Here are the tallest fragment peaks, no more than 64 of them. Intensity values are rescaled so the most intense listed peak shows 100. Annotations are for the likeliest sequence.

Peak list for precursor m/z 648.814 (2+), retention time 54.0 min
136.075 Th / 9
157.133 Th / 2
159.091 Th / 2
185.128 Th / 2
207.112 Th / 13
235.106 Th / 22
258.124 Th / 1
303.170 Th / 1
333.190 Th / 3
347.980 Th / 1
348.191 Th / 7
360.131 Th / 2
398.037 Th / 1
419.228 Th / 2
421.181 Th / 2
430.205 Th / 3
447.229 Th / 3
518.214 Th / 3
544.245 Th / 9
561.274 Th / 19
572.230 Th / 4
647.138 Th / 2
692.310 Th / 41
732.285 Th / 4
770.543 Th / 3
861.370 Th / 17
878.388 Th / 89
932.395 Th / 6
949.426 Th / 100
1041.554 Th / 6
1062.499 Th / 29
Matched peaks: 333.190 y2; 447.229 y3; 561.274 y4; 692.310 y5; 878.388 y6; 949.426 y7; 1062.499 y8; 235.106 b2; 348.191 b3; 419.228 b4; 430.205 y3-NH3; 544.245 y4-NH3; 861.370 y6-NH3; 932.395 y7-NH3; 207.112 a2; 157.133 AI-CO internal; 185.128 AI internal; 258.124 AW internal; 360.131 MNN internal; 136.075 Imm-Y; 159.091 Imm-W
Proposed peptides:
  YAIAWMNNWK: confident
Mods: none
Molecular formula: C62H85N15O14S
Monoisotopic mass: 1295.6121 Da
Intensity explained: 93%
Bonds covered: 7 of 9
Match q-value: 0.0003
Protein match: Levan fructotransferase (CMN_00371, A0AAI8ZFK5)
Residues: 319-328
Residues the ladder does not order: Y1-A2, W9-K10

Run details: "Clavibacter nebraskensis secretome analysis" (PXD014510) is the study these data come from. Organism(s): Clavibacter nebraskensis NCPPB 2581. Recorded for this sample: material: bacterial secretome; strain: DOAB232 (weakly aggressive); medium: tomato xylem sap (non-host). Proteolysis was carried out with trypsin. The spectra were recorded on Q Exactive.